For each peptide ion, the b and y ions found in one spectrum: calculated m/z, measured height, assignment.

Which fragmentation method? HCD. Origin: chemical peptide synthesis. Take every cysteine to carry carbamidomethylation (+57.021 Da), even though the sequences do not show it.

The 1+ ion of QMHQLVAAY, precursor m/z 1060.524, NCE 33
397.165 100 b3
525.224 61 b4
638.308 67 b5
737.376 51 b6
801.425 14 y7
808.413 25 b7
879.451 15 b8

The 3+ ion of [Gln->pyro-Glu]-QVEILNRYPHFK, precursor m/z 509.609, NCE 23
147.113 2 y1
211.108 13 b2
294.181 3 y2
340.150 16 b3
418.735 3 b7 2+
424.232 3 y6 2+
453.234 10 b4
481.254 28 y7 2+
528.293 11 y4
537.796 100 y8 2+
566.318 2 b5
594.338 52 y9 2+
617.322 1 b10 2+
658.859 49 y10 2+
691.356 2 y5
836.462 3 b7

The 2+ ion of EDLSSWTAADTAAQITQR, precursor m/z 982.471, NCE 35
175.119 16 y1
245.077 36 b2
303.178 10 y2
358.161 15 b3
404.225 37 y3
445.193 6 b4
517.309 20 y4
532.225 4 b5
645.368 21 y5
716.405 30 y6
718.304 2 b6
787.442 24 y7
819.352 2 b7
888.490 59 y8
890.389 2 b8
1003.517 60 y9
1074.554 78 y10
1145.591 83 y11
1246.639 100 y12
1432.718 28 y13
1519.750 17 y14
1606.782 8 y15

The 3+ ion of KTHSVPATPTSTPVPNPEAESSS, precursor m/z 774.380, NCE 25
106.050 16 y1
193.082 53 y2
280.114 19 y3
409.157 12 y4
411.727 40 b8 2+
510.777 27 b10 2+
553.309 62 b5
554.293 18 b11 2+
604.817 56 b12 2+
653.344 13 b13 2+
702.878 100 b14 2+
706.289 32 y7
808.426 60 b16 2+
822.447 56 b8
917.385 70 y9
921.473 50 b18 2+
956.992 38 b19 2+
1021.513 41 b20 2+
1065.029 18 b21 2+
1113.506 40 y11
1208.627 22 b12
1404.748 13 b14

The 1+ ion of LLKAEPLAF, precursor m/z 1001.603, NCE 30
227.175 6 b2
237.123 6 y2
350.207 6 y3
355.270 10 b3
426.307 38 b4
447.260 56 y4
555.350 100 b5
576.303 7 y5
652.403 7 b6
765.487 19 b7
775.435 19 y7
836.524 28 b8
888.519 4 y8

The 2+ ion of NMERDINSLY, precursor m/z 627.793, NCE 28
182.081 40 y1
246.091 8 b2
295.165 22 y2
375.133 2 b3
380.176 3 b6 2+
382.197 2 y3
437.198 17 b7 2+
480.714 37 b8 2+
531.234 2 b4
537.256 2 b9 2+
646.261 8 b5
759.345 21 b6
873.388 30 b7
880.452 4 y7
960.420 100 b8
1009.495 13 y8
1073.504 35 b9

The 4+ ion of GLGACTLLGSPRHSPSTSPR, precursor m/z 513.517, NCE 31
171.113 23 b2
175.119 6 y1
228.134 12 b3
272.172 1 y2
299.171 3 b4
322.672 6 y6 2+
359.204 5 y3
422.550 2 y12 3+
434.717 2 y8 2+
459.202 1 b5
460.251 9 y4
497.939 3 y14 3+
531.622 2 y15 3+
547.283 4 y5
561.294 14 y10 2+
584.965 13 y16 3+
592.316 1 b12 2+
604.810 10 y11 2+
608.644 2 y17 3+
627.651 7 y18 3+
633.321 100 y12 2+
644.336 10 y6
673.334 1 b7
689.863 85 y13 2+
731.368 2 y7
746.405 38 y14 2+
796.929 37 y15 2+
868.427 3 y8
876.944 9 y16 2+

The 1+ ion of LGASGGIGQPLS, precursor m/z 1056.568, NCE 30
219.134 10 y2
242.150 14 b3
316.187 100 y3
386.203 17 b5
443.225 52 b6
556.309 47 b7
613.330 15 b8
741.389 58 b9
838.442 10 b10
951.526 14 b11

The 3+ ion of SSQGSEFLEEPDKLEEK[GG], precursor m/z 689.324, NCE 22
175.071 21 b2
261.156 22 y1
360.151 6 b4
390.198 8 y2
486.753 16 y7 2+
551.275 5 y8 2+
615.796 8 y9 2+
672.338 18 y10 2+
723.294 5 b7
745.872 11 y11 2+
774.365 4 b14 2+
810.394 9 y12 2+
853.910 20 y13 2+
875.447 4 y6
882.420 100 y14 2+
946.450 32 y15 2+
972.500 32 y7
989.966 4 y16 2+